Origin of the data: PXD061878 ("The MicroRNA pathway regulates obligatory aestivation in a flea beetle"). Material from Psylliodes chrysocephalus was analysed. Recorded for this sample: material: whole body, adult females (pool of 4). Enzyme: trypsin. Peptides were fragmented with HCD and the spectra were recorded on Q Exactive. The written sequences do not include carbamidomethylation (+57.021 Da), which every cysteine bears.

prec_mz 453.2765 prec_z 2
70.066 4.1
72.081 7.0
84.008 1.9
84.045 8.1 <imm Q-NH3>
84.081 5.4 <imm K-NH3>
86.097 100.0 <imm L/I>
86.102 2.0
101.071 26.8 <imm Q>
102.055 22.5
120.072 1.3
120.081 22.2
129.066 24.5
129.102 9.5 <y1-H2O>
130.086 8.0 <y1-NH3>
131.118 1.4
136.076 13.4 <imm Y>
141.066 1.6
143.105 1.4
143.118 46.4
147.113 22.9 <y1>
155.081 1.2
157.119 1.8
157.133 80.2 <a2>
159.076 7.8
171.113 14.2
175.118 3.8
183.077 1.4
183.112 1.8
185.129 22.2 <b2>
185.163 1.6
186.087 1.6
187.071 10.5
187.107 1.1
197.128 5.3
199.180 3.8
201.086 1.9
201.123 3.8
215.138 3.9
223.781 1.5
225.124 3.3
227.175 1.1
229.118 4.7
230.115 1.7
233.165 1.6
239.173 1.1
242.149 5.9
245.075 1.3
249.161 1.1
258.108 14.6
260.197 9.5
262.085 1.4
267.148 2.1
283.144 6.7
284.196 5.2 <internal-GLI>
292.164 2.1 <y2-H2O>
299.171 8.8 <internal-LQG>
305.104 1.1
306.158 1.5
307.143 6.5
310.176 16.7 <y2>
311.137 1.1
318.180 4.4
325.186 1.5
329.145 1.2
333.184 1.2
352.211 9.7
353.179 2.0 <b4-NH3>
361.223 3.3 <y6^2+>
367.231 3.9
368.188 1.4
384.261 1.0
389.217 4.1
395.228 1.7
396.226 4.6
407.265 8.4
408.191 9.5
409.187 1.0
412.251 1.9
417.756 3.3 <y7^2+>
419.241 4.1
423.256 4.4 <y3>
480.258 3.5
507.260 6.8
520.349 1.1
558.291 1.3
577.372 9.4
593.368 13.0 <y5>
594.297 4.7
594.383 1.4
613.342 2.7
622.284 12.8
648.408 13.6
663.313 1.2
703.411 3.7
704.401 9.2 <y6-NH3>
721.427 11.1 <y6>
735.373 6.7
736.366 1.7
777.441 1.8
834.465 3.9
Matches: {"ALQGLIYK": "high"}
Formula: C43H72N10O11
Matched intensity: 48%
Cleavages seen: 6 of 7
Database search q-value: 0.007
Protein match: Enolase-phosphatase E1 (PSYICH_LOCUS10819, A0A9P0GIT0)
Location: 93-100
Species: Psylliodes chrysocephalus
Likely interfering peptide: AGEAGLFIK, 2+, precursor 453.26. Ions: b2 129.066, b3 258.108, y2 260.197, b4 329.145, y3 407.265, y4 520.349, y5 577.372, y6 648.408